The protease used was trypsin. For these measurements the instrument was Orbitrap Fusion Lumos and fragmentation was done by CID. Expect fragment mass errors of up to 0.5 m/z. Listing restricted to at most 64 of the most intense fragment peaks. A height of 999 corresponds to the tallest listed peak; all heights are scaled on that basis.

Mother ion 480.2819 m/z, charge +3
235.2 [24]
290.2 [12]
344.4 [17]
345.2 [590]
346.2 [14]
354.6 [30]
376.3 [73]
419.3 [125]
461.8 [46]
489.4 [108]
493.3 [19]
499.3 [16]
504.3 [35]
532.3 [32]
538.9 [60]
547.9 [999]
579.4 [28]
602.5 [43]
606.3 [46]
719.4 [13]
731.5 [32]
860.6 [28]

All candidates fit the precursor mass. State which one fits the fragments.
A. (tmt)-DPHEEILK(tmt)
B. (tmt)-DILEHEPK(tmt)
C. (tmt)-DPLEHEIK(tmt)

Candidate A. In terms of matched b and y ions, the counts are 13 for A, 6 for B and 6 for C.

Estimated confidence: confident, 99%
Labelled peaks: 345.2 = b1, 354.6 = b4^2+, 376.3 = y1, 419.3 = b5^2+, 489.4 = y2, 532.3 = b7^2+, 538.9 = y7-18^2+, 547.9 = y7^2+, 579.4 = b3, 602.5 = y3, 731.5 = y4, 860.6 = y5